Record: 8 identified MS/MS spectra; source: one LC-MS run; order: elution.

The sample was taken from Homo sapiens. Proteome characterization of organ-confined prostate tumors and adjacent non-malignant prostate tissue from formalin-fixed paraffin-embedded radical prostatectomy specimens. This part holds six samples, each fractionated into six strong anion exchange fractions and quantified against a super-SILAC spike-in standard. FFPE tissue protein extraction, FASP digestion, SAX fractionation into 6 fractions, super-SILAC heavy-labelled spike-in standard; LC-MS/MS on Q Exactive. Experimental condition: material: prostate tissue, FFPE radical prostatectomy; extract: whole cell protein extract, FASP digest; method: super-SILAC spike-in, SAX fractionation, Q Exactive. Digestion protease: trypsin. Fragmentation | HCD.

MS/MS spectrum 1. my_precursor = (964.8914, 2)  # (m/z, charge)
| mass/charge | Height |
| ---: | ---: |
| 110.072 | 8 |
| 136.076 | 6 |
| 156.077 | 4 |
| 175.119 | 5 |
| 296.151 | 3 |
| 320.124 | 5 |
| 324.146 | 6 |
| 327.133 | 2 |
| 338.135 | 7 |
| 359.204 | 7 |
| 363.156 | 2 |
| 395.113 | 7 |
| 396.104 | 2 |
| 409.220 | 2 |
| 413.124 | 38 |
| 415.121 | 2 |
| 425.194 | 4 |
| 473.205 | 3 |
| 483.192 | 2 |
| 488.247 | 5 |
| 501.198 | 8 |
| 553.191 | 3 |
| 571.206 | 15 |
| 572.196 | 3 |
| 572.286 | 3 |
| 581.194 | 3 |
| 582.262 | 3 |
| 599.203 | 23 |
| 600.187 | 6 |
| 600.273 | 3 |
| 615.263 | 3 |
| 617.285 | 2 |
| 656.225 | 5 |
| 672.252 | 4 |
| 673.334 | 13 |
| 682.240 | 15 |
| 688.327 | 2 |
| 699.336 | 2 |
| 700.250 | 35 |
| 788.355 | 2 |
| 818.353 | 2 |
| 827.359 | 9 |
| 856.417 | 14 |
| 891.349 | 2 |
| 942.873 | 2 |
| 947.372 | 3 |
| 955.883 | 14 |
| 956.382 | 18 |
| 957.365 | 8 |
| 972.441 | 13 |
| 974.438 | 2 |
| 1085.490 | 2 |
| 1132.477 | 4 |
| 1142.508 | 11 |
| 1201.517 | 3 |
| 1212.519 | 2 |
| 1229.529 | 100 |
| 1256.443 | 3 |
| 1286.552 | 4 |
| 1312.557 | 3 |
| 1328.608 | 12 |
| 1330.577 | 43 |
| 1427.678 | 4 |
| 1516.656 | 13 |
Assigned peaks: 175.119: y1 +R | 409.220: y3 +AY | 572.286: y4 +Y | 673.334: y5 +T | 788.355: y6 +D | 972.441: y8 +PS | 1132.477: y9 +C(+57.02) | 1229.529: y10 +P | 615.263: y10++ | 1330.577: y11 +T | 1516.656: y12 +W | 827.359: y13++ +H | 413.124: b3 +C(+57.02)DH | 599.203: b4 +W | 700.250: b5 +T | 571.206: b9++ | 1256.443: b10 +D | 1312.557: y11-H2O | 818.353: y13-H2O++ | 395.113: b3-H2O | 581.194: b4-H2O | 682.240: b5-H2O | 672.252: a5 | 955.883: parent-H2O++ | 956.382: parent-NH3++ | 296.151: internal HW-CO | 324.146: internal HW | 425.194: internal HWT | 110.072: immonium H | 136.076: immonium Y
Proposed sequence: C(+57.02)DHWTPC(+57.02)PSDTYAYR, 99%
Elemental formula: C83H113N23O27S2; Error: +3.4 ppm; Cleavages seen: 11 of 14; From protein: Protein FAM3B (FAM3B, P58499)

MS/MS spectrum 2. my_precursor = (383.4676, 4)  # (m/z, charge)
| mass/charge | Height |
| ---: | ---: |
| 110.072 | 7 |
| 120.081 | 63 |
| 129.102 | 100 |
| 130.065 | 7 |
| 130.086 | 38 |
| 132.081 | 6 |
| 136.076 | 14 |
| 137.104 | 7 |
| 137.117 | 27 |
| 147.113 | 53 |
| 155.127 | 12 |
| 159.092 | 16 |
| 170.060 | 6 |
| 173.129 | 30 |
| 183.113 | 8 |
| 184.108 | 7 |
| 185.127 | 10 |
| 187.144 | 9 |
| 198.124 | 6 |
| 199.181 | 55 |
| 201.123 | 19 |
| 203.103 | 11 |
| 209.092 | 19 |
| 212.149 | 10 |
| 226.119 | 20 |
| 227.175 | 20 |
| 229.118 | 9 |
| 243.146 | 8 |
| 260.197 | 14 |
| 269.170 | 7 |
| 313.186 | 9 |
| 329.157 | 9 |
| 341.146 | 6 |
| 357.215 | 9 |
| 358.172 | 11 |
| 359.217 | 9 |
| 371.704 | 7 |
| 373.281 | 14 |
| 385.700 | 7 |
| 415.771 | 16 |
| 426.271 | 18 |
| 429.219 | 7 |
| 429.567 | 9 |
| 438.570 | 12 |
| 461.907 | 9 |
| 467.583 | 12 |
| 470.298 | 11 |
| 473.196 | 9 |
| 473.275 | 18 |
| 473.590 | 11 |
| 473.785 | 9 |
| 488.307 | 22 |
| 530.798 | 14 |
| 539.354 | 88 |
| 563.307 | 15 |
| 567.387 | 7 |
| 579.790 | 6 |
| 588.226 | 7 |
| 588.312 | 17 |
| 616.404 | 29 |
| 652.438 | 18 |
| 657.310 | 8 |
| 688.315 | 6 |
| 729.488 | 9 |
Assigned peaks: 147.113: y1 +K | 260.197: y2 +L | 373.281: y3 +L | 187.144: y3++ | 488.307: y4 +D | 616.404: y5 +K | 729.488: y6 +L | 415.771: y7++ +T | 530.798: y9++ +N(+0.98)D | 588.312: y10++ +D | 579.790: b10++ | 129.102: y1-H2O | 130.086: y1-NH3 | 470.298: y4-H2O | 357.215: internal LKD | 358.172: internal NKD | 473.196: internal NKDN(+0.98)
Proposed sequence: LNKDN(+0.98)DTLKDLLK, 90%; or LN(+0.98)KDNDTLKDLLK, 10%
Same sequence; the site is what is uncertain.
Elemental formula: C66H115N17O24; Error: +7.3 ppm; Cleavages seen: 9 of 12; From protein: Golgi reassembly-stacking protein 2 (GORASP2, Q9H8Y8)

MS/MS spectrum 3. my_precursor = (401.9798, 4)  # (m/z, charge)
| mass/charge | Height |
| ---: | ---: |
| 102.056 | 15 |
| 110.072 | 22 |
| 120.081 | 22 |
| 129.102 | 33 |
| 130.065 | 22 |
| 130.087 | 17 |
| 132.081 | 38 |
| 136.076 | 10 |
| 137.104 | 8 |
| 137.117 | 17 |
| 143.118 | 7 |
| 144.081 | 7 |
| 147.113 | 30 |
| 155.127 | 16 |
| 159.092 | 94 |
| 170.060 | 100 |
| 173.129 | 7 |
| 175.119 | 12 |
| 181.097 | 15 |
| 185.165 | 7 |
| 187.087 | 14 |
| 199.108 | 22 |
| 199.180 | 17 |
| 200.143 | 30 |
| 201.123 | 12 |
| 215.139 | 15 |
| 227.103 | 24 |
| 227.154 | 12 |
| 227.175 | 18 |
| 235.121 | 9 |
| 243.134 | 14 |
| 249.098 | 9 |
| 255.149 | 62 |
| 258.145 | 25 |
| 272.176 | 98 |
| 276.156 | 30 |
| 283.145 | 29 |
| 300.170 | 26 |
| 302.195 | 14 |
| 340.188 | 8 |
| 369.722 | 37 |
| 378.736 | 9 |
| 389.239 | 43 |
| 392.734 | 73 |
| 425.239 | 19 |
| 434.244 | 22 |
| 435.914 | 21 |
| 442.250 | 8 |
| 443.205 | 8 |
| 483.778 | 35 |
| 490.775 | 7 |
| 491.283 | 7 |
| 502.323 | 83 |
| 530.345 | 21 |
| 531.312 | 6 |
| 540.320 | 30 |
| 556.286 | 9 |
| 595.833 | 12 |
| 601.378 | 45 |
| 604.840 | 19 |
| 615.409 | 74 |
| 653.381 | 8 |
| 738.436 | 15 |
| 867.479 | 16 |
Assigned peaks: 175.119: y1 +R | 530.345: y4 +KNL | 601.378: y5 +A | 738.436: y6 +H | 369.722: y6++ | 867.479: y7 +E | 434.244: y7++ | 483.778: y8++ +V | 540.320: y9++ +L | 604.840: y10++ +E | 435.914: y11+++ +P | 300.170: b2 +WL | 425.239: y7-H2O++ | 531.312: y9-H2O++ | 595.833: y10-H2O++ | 272.176: a2 | 340.188: internal LPE | 102.056: immonium E | 110.072: immonium H | 159.092: immonium W
Proposed sequence: WLPELVEHAKNLR, 99%
Elemental formula: C74H117N21O19; Error: +4.1 ppm; Cleavages seen: 9 of 12; From protein: Methylmalonate-semialdehyde/malonate-semialdehyde dehydrogenase [acylating], mitochondrial (ALDH6A1, Q02252)

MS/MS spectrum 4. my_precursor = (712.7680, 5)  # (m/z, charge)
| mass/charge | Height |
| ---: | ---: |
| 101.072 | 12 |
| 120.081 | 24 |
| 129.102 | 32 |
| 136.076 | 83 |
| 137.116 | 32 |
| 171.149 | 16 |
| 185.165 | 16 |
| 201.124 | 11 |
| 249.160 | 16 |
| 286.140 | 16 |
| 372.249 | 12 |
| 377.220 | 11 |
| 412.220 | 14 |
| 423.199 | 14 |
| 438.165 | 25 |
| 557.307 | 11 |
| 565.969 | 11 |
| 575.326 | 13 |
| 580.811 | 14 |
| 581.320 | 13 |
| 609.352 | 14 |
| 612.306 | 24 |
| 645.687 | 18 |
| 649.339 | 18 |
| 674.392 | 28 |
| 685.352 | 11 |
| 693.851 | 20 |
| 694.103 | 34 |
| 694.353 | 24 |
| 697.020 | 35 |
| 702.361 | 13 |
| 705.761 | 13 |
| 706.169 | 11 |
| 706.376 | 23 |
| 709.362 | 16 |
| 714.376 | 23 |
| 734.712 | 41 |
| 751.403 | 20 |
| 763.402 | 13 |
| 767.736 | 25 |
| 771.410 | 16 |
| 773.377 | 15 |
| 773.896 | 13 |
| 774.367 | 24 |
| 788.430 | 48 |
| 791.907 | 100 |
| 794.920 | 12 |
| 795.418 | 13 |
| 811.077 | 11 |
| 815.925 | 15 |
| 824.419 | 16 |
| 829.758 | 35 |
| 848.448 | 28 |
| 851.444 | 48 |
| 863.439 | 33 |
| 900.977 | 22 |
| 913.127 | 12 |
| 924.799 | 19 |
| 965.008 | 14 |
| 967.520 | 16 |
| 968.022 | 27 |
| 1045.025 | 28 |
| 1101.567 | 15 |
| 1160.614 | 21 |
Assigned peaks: 372.249: y7++ | 751.403: y14++ | 815.925: y15++ +E | 851.444: y16++ +A | 900.977: y17++ +V | 965.008: y18++ +Q | 1045.025: y19++ +C(+57.02) | 697.020: y19+++ | 1101.567: y20++ +I | 734.712: y20+++ | 767.736: y21+++ +V | 829.758: y23+++ +GE | 863.439: y24+++ +T | 924.799: y26+++ +PS | 377.220: b3 +KTF | 575.326: b5 +PT | 674.392: b6 +V | 788.430: b7 +N | 714.376: y13-NH3++ | 557.307: b5-H2O | 771.410: b7-NH3 | 709.362: parent-NH3^5 | 286.140: internal PST | 412.220: internal PTVN | 101.072: immonium Q | 120.081: immonium F
Proposed sequence: KTFPTVNPSTGEVIC(+57.02)QVAEGDKEDVDKAVKAAR, 90%
Elemental formula: C152H251N43O53S; Error: +1.3 ppm; Cleavages seen: 15 of 32; From protein: Aldehyde dehydrogenase, mitochondrial (ALDH2, P05091)

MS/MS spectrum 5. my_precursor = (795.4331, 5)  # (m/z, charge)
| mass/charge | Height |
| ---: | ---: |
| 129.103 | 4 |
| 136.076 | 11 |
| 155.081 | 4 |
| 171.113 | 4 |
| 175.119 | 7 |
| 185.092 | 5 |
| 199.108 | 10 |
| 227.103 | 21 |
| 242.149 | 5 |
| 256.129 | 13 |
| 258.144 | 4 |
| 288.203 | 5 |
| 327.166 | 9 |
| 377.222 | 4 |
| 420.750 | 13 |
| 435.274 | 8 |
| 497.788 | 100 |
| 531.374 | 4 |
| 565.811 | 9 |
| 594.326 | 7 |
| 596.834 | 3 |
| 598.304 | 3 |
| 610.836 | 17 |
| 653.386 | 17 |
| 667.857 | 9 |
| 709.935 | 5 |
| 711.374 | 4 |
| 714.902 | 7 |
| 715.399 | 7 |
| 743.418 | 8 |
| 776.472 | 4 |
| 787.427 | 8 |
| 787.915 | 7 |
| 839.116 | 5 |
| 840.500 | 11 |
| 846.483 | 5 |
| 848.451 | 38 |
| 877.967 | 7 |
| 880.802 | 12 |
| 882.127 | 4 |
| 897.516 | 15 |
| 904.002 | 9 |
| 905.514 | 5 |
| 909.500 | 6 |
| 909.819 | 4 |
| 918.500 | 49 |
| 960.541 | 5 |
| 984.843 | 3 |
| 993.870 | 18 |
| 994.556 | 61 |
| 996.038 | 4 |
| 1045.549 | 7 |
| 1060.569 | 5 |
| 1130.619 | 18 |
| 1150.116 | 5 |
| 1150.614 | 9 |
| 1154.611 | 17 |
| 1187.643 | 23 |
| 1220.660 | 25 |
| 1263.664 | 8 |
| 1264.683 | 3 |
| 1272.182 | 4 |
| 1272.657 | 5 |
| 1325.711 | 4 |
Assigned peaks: 175.119: y1 +R | 288.203: y2 +L | 840.500: y7 | 420.750: y7++ | 897.516: y8 +G | 994.556: y9 +P | 497.788: y9++ | 1220.660: y11 +PE | 610.836: y11++ | 185.092: b2 +(+42.01)-AA | 256.129: b3 +A | 327.166: b4 +A | 596.834: b12++ | 714.902: b14++ +VH | 743.418: b15++ +G | 877.967: b18++ +PGD | 1272.182: b24++ | 848.451: b24+++ | 880.802: b25+++ +P | 918.500: b26+++ +I | 993.870: b28+++ +PE | 155.081: internal GP | 199.108: internal PE-CO | 227.103: internal PE | 136.076: immonium Y | 715.399: b14++ iso1
Proposed sequence: (+42.01)-AAAAKPNNLSLVVHGPGDLRLENYPIPEPGPNEVLLR, 90%
Elemental formula: C178H286N50O53; Error: +1.8 ppm; Cleavages seen: 15 of 36; From protein: Sorbitol dehydrogenase (SORD, Q00796)

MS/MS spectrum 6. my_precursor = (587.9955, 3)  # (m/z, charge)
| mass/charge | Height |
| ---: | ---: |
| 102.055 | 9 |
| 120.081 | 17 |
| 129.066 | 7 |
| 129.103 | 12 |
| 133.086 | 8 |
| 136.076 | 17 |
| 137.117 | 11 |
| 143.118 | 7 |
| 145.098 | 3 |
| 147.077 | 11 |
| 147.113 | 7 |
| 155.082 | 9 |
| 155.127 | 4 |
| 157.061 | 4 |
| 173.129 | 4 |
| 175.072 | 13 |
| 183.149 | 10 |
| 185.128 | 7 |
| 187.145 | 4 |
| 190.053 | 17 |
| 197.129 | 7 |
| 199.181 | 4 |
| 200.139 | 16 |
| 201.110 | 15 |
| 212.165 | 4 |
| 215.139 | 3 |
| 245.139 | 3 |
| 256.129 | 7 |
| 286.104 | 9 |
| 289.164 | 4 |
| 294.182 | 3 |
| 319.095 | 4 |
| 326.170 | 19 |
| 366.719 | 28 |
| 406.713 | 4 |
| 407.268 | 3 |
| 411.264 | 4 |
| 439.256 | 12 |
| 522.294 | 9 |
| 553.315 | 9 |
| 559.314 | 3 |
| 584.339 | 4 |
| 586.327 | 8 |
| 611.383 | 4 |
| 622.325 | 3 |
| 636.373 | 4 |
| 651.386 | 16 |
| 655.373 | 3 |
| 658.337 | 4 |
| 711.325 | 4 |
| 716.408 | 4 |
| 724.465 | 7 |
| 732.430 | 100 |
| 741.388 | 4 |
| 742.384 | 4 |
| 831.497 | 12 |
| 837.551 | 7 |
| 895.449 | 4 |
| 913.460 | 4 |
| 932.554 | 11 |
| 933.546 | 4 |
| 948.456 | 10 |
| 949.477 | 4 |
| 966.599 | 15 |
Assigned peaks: 147.113: y1 +K | 294.182: y2 +F | 407.268: y3 +L | 522.294: y4 +D | 732.430: y6 +PL | 366.719: y6++ | 831.497: y7 +V | 932.554: y8 +T | 175.072: b2 +SS | 658.337: b7 | 129.103: y1-H2O | 636.373: y12-NH3++ | 157.061: b2-H2O | 286.104: b3-H2O | 741.388: b8-H2O | 913.460: b10-H2O | 147.077: a2 | 185.128: internal LA | 197.129: internal VP | 326.170: internal PLD | 411.264: internal TVPL | 439.256: internal PLDL | 586.327: internal PLDLF | 102.055: immonium E | 120.081: immonium F
Proposed sequence: SSEGLLATATVPLDLFK, 99%
Elemental formula: C80H132N18O26; Error: +4.9 ppm; Cleavages seen: 9 of 16; From protein: C2 domain-containing protein 2 (C2CD2, Q9Y426)

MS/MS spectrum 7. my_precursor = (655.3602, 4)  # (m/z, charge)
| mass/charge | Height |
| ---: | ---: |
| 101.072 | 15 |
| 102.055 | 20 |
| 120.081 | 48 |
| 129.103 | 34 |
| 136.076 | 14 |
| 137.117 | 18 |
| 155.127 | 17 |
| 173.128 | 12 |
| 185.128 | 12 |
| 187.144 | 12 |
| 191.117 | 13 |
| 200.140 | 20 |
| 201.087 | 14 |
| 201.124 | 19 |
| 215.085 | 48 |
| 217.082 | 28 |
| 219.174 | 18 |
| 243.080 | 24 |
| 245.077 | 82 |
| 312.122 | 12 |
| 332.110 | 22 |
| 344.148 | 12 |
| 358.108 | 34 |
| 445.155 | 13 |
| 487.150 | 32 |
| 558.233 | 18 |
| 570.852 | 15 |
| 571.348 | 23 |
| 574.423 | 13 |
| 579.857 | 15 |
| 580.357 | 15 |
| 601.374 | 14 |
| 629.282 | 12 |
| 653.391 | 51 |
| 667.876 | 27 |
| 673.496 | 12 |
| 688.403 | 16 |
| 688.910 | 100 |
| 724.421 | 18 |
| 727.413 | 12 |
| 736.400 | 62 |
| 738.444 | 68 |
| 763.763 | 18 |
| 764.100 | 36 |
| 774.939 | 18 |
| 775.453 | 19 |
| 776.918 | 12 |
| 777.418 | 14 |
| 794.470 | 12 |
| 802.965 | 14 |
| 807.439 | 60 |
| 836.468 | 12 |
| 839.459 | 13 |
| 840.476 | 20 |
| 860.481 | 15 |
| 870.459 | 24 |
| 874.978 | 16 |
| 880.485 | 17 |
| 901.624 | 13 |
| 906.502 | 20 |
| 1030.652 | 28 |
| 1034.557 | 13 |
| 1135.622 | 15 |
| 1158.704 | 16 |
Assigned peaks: 736.400: y7 | 807.439: y8 +A | 906.502: y9 +V | 1034.557: y10 +Q | 1135.622: y11 +T | 667.876: y13++ +AK | 724.421: y14++ +L | 774.939: y15++ +T | 839.459: y16++ +E | 874.978: y17++ +A | 763.763: y22+++ | 201.087: b2 +(+42.01)-AS | 445.155: b4 +ED | 558.233: b5 +I | 629.282: b6 +A | 870.459: b8 +KL | 129.103: y1-H2O | 312.122: b3-H2O | 332.110: internal SED | 101.072: immonium Q | 102.055: immonium E | 120.081: immonium F | 764.100: y22+++ iso1
Proposed sequence: (+42.01)-ASEDIAKLAETLAKTQVAGGQLSFK, 99%
Elemental formula: C115H192N30O39; Error: +5.9 ppm; Cleavages seen: 15 of 24; From protein: Ran GTPase-activating protein 1 (RANGAP1, P46060)

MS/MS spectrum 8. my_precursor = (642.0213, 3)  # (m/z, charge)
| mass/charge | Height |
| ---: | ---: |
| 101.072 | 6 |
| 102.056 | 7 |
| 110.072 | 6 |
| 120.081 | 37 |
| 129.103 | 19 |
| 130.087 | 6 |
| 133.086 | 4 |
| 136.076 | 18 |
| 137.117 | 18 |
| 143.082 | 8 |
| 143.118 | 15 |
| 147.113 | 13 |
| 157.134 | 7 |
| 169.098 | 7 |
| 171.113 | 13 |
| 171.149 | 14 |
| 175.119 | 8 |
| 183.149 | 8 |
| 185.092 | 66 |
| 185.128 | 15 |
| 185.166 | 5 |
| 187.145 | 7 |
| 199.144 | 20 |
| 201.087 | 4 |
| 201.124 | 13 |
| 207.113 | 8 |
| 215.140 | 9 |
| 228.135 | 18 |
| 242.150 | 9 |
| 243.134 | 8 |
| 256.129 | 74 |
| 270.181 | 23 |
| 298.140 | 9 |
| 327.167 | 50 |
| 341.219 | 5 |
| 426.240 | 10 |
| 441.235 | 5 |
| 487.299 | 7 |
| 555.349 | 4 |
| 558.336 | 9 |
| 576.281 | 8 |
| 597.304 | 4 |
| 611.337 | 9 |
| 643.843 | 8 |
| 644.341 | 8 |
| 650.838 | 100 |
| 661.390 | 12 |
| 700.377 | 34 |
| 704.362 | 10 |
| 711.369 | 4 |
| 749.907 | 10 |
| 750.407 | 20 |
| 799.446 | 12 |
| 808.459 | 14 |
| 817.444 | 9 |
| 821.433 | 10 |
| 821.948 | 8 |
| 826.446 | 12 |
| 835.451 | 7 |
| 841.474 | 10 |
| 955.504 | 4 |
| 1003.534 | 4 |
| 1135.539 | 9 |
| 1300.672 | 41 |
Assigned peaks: 147.113: y1 +K | 576.281: y4 +NWE | 704.362: y5 +K | 817.444: y6 +I | 1003.534: y7 +W | 1300.672: y10 +PAE | 650.838: y10++ | 700.377: y11++ +V | 749.907: y12++ +V | 799.446: y13++ +V | 185.092: b2 +(+42.01)-AA | 256.129: b3 +A | 327.167: b4 +A | 426.240: b5 +V | 129.103: y1-H2O | 130.087: y1-NH3 | 826.446: y14-NH3++ | 228.135: a3 | 143.082: internal AA | 143.118: internal AV-CO | 169.098: internal PA | 171.113: internal AV | 171.149: internal VV-CO | 199.144: internal VV | 201.087: internal AE | 242.150: internal AAV | 270.181: internal AVV | 298.140: internal PAE | 341.219: internal AAVV | 597.304: internal PAEWI | 102.056: immonium E
Proposed sequence: (+42.01)-AAAAVVVPAEWIKNWEK, 99%
Elemental formula: C91H138N22O24; Error: +8.6 ppm; Cleavages seen: 11 of 16; From protein: THO complex subunit 2 (THOC2, Q8NI27)